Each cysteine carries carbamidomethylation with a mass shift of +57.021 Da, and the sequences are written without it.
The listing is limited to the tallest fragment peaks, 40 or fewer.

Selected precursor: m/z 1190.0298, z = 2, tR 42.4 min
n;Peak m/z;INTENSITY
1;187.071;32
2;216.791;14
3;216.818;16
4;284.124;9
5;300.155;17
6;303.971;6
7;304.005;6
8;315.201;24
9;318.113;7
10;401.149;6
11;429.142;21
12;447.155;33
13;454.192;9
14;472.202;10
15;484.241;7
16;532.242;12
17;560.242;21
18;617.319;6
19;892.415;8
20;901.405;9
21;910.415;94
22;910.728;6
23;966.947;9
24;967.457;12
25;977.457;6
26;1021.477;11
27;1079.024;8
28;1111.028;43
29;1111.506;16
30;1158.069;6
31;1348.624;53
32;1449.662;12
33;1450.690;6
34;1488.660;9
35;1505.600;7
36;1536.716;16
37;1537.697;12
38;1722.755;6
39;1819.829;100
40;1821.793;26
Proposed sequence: EMGEIPGESTPTESSTESSQPAK (prob. 90%)
Mods: none; Elemental formula: C96H155N25O43S; Mass error: +0.8 ppm; Share of listed intensity explained: 70%; Bond coverage: 10 of 22; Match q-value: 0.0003; Source protein: Chloride channel CLIC-like protein 1 (CLCC1, Q1LZF8); Protein positions: 473-495; Organism: Bos taurus; Observed mass: 2378.045 Da
Identified fragments: 187.071 -> internal GE, 284.124 -> internal PGE, 300.155 -> internal GEI, 315.201 -> y3, 318.113 -> b3, 429.142 -> b4-H2O, 447.155 -> b4, 472.202 -> internal PGEST, 532.242 -> a5, 560.242 -> b5, 617.319 -> y6, 901.405 -> y18-H2O(2+), 910.415 -> y18(2+), 966.947 -> y19(2+), 967.457 -> y19(2+)+i, 1021.477 -> y10, 1348.624 -> y13, 1449.662 -> y14, 1536.716 -> y15, 1722.755 -> y17, 1819.829 -> y18

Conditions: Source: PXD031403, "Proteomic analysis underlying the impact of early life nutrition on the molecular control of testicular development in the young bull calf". Species of origin: Bos taurus. Sample details: material: testes parenchyma. Protease for the digest: trypsin. Precursors were fragmented using HCD; instrument: Q Exactive.